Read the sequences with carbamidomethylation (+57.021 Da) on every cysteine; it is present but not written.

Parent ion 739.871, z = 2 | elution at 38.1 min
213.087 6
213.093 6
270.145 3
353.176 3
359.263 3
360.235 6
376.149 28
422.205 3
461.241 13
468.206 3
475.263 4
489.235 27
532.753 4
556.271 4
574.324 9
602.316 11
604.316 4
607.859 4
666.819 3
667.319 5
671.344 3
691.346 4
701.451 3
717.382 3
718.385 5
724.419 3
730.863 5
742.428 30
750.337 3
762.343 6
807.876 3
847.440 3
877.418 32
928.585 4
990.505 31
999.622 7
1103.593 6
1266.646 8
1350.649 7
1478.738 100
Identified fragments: 360.235 y(3)+ +GRK, 475.263 y(4)+ +D, 604.316 y(5)+ +E, 717.382 y(6)+ +L, 877.418 y(7)+ +C, 990.505 y(8)+ +I, 1103.593 y(9)+ +L, 1266.646 y(10)+ +Y, 691.346 y(11)++ +D, 213.087 b(2)+ +PD, 376.149 b(3)+ +Y, 489.235 b(4)+ +L, 602.316 b(5)+ +I, 762.343 b(6)+ +C, 666.819 b(11)++, 461.241 a(4)+, 574.324 a(5)+, 730.863 precursor-H2O++, 1478.738 precursor+, 667.319 b(11)++ M+1
Suggested sequence: PDYLICLEDGRK (high)
PTMs: only the fixed ones
Formula: C64H103N17O21S
Monoisotopic mass: 1477.7235 Da
Intensity explained: 75%
Bond coverage: 10 of 11
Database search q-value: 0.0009
Termini: one end was not made by the enzyme
Order taken from the database: G10-R11

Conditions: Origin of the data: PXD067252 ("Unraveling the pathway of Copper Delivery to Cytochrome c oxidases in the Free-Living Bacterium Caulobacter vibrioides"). The sample was taken from Caulobacter vibrioides NA1000. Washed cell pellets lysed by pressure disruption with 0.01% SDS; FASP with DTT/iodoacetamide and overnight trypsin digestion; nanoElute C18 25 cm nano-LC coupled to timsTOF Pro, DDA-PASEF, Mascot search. Sample conditions: strain: NA1000; material: whole cells. Protease used: trypsin. These spectra were measured on timsTOF Pro.